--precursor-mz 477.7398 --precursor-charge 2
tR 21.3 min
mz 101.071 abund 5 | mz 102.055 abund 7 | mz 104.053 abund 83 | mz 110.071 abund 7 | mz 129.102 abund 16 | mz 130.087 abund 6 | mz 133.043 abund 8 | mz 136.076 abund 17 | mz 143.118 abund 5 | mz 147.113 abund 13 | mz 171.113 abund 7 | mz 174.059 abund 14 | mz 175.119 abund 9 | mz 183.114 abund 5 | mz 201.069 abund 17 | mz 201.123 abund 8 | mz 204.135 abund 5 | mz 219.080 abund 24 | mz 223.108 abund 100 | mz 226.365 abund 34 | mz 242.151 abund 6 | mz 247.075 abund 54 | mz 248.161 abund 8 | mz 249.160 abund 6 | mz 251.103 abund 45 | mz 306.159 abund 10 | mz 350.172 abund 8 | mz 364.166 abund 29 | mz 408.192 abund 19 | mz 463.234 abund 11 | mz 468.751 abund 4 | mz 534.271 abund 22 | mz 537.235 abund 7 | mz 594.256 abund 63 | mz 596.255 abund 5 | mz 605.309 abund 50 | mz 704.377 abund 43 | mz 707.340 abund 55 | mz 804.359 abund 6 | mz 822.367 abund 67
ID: SYVAAVC[Carbamidomethyl]GK
Reliability: 99%
Modified residues: carbamidomethylation on C7 | Chemical formula: C41H67N11O13S | Precursor mass error: +1.0 ppm | Intensity explained: 42% | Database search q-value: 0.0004 | Order not fixed by the main ion series: S1-Y2
Peak assignments: 223.108: a2, 605.309: y6, 251.103: b2, 704.377: y7, 364.166: y3, 534.271: y5, 136.076: Y immonium, 129.102: y1-H2O, 147.113: y1, 463.234: y4, 350.172: b3, 133.043: C(cam) immonium, 130.087: y1-NH3, 242.151: internal VAA, 204.135: y2

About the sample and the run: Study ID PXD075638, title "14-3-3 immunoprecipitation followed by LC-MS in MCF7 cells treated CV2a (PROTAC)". This sample is of Homo sapiens origin. Conditions of this sample: strain: MCF7; material: cells; extract: pan-14-3-3 immunoprecipitation. Enzyme used for proteolysis: trypsin. The spectra come from Orbitrap Exploris 480, and fragmentation was by HCD.